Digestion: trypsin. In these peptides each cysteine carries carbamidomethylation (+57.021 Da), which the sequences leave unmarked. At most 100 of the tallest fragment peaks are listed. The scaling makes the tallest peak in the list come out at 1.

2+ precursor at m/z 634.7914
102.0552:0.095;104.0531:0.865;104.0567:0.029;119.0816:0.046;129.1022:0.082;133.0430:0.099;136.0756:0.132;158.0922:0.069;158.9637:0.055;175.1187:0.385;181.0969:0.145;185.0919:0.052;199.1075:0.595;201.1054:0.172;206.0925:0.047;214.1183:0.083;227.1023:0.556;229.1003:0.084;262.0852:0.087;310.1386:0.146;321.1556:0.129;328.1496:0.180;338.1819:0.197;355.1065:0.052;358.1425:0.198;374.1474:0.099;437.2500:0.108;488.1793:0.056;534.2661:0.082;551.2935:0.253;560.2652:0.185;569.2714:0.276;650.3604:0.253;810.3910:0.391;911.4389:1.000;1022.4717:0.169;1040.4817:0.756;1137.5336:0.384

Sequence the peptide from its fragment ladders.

The uncharged mass of the precursor at m/z 634.7914 (2+) is 1267.568 Da.

Stepping through the y ions from the C-terminus, beginning from water plus a proton (19.018):
y1 175.1187: +156.1009 = R
y2 338.1819: +163.0632 = Y
y3 437.2500: +99.0681 = V
y4 551.2935: +114.0435 = N
y5 650.3604: +99.0669 = V
y6 810.3910: +160.0306 = C(+57.02)
y7 911.4389: +101.0479 = T
y8 1040.4817: +129.0428 = E
y9 1137.5336: +97.0519 = P
The whole peptide (MH+) lies 131.04 above the last y ion, matching M

b ladder as read from the N-terminus, with a proton (1.007) as the base:
b2 229.1003: +228.0930 = a gap, perhaps D + L/I, or E + V, or M + P, or N + N
b3 358.1425: +129.0422 = E

The peptide that matches is MPETCVNVYR, with a calculated mass of 1267.569 Da.

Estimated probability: 0.99
What each peak is: 102.06: Imm-E | 104.05: Imm-M | 133.04: Imm-C(cam) | 136.08: Imm-Y | 158.09: y1-NH3 | 175.12: y1 | 199.11: int(PE-CO) | 201.11: a2 | 214.12: int(VN) | 227.10: int(PE) | 229.10: b2 | 262.09: int(TC) | 310.14: int(PET-H2O) | 321.16: y2-NH3 | 328.15: int(PET) | 338.18: y2 | 358.14: b3 | 374.15: int(CVN) | 437.25: y3 | 488.18: int(PETC) | 534.27: y4-NH3 | 551.29: y4 | 560.27: y9-H2O^2+ | 569.27: y9^2+ | 650.36: y5 | 810.39: y6 | 911.44: y7 | 1022.47: y8-H2O | 1040.48: y8 | 1137.53: y9